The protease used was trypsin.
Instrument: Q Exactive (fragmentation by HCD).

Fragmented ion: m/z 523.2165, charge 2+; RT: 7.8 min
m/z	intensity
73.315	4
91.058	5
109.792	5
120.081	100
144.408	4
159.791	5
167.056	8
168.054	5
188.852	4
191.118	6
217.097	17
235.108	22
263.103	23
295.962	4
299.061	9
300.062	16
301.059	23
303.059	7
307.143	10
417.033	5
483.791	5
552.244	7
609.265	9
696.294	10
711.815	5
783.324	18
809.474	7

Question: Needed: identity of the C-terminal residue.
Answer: K (lysine).

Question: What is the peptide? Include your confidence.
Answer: FDSSGSGTC(+57.02)K, probability 0.99

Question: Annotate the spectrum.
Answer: y2 = 307.14, y5 = 552.24, y6 = 609.27, y7 = 696.29, y8 = 783.32, b2 = 263.10, a2 = 235.11, imm. F = 120.08

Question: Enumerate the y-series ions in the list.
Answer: y2, y5, y6, y7 and y8.

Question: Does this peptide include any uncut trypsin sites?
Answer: The peptide contains none.